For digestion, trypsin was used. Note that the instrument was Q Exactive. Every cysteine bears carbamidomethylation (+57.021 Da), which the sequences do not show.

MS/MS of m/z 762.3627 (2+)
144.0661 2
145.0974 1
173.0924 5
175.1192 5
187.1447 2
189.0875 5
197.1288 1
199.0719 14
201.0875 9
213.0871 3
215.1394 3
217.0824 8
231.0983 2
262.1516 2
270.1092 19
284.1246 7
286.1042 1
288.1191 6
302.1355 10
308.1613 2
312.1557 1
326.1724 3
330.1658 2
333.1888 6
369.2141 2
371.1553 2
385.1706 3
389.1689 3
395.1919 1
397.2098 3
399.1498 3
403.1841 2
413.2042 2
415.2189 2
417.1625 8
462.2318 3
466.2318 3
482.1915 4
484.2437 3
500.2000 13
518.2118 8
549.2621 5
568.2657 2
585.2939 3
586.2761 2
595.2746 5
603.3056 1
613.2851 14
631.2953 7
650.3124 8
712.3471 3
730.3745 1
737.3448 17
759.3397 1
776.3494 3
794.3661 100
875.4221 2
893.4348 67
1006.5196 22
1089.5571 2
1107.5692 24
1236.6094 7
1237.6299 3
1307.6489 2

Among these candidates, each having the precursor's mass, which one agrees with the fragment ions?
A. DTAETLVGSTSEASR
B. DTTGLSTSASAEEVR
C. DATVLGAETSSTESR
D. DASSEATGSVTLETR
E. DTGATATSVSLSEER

A
How many b and y ions does each candidate match? 18 for A, 4 for B, 4 for C, 1 for D and 3 for E.

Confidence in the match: very strong, 99%
Identified fragments: 794.3661 y8 | 893.4348 y9 | 1107.5692 y11 | 1006.5196 y10 | 270.1092 b3-H2O | 737.3448 y7 | 199.0719 b2-H2O | 613.2851 b6-H2O | 500.2000 b5-H2O | 302.1355 int. TAE | 201.0875 int. AE | 518.2118 b5 | 650.3124 y6 | 417.1625 b4 | 217.0824 b2 | 631.2953 b6 | 284.1246 int. TAE-H2O | 1236.6094 y12 | 288.1191 b3 | 333.1888 y3 | 175.1192 y1 | 189.0875 a2 | 549.2621 y5 | 173.0924 int. TA | 213.0871 int. ET-H2O | 776.3494 y8-H2O | 712.3471 b7-H2O | 215.1394 int. TL | 399.1498 b4-H2O | 389.1689 y8-NH3++ | 462.2318 y4 | 875.4221 y9-H2O | 262.1516 y2 | 1307.6489 y13 | 187.1447 int. TL-CO | 231.0983 int. ET | 415.2189 int. AETL | 403.1841 int. TAET | 1089.5571 y11-H2O | 197.1288 int. TL-H2O | 145.0974 int. TA-CO